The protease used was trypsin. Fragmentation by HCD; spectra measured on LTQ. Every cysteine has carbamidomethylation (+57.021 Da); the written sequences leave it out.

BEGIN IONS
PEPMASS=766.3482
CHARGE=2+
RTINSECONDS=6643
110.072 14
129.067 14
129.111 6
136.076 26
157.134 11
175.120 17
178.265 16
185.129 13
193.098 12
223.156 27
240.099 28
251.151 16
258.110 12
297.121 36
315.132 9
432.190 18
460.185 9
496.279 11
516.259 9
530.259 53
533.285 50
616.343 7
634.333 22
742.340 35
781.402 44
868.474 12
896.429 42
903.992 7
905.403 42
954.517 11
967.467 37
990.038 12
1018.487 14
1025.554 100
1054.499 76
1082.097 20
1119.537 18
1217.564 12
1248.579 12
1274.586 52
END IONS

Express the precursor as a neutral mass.
1530.682 Da, i.e. (m/z − 1.00728) × 2.

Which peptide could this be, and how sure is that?
EQGYSADFTPNFR (confident)

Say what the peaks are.
Y immonium (136.076); y1 (175.120); b2-H2O (240.099); b2 (258.110); b3-H2O (297.121); b3 (315.132); b4-H2O (460.185); y4-NH3 (516.259); y4 (533.285); y5 (634.333); y6 (781.402); y7 (896.429); y8 (967.467); y9 (1054.499); y10 (1217.564); y11 (1274.586)